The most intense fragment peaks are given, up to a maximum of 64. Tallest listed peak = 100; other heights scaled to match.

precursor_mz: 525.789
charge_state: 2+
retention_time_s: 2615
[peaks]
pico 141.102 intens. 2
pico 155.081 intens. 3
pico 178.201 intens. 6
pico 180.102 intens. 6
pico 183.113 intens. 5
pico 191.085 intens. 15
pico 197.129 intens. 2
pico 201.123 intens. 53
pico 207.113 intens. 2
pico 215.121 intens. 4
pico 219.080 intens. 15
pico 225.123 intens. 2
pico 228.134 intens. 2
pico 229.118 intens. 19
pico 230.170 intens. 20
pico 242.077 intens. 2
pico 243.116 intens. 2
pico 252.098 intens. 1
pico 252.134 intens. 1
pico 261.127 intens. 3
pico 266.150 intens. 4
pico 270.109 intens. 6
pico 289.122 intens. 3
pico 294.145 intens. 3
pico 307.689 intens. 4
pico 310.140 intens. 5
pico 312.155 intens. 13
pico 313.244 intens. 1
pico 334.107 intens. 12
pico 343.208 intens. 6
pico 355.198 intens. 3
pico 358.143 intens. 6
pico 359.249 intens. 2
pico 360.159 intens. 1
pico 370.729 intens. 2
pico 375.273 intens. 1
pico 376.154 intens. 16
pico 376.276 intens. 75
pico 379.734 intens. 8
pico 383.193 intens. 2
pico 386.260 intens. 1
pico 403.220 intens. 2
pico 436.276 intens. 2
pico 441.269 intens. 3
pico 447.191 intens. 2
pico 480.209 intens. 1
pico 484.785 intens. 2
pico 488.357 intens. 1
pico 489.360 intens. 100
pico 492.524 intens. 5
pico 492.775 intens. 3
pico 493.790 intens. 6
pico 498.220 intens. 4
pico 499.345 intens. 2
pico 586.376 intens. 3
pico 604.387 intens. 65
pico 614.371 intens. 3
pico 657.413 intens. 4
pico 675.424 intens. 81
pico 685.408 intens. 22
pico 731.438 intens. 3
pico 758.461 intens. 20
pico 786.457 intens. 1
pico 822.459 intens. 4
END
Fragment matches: y1 = 376.276 | y2 = 489.360 | y3 = 604.387 | y4 = 675.424 | y5 = 822.459 | b2 = 229.118 | b3 = 376.154 | b4 = 447.191 | y1-NH3 = 359.249 | y3-H2O = 586.376 | y4-H2O = 657.413 | y5-CH4SO = 758.461 | y5-NH3^2+ = 403.220 | b3-CH4SO = 312.155 | b3-H2O = 358.143 | b4-CH4SO = 383.193 | b5-CH4SO = 498.220 | a2 = 201.123 | precursor-CH4SO^2+ = 493.790 | internal M(ox)A-CO = 191.085 | internal M(ox)A = 219.080 | internal LM(ox) = 261.127 | internal M(ox)AD = 334.107 | whole tag = 230.170
Sequence: DLM(ox)ADLK(tmt)
Confidence in the match: confident, 99%
Modifications: oxidation on M3 and a TMT 6/10/11-plex tag on K7
Theoretical neutral mass: 1049.5630 Da
Cleavages seen: 5 of 6
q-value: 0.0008
Precursor neutral mass: 1049.563 Da
Residues the ladder does not order: D1-L2

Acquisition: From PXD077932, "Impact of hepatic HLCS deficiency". Species of origin: Mus musculus. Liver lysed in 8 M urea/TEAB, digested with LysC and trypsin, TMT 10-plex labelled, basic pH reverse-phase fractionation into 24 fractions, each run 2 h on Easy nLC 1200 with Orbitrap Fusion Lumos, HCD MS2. Sample conditions: run type: fraction series; material: liver; genotype: Hlcs floxed; time: 24 h fasted; tmt mix: eGFP-injected control and iCre-injected Hlcs liver knockout; fraction: 8. The enzyme used for digestion was trypsin. Fragment spectra were generated by HCD and measured on Orbitrap Fusion Lumos.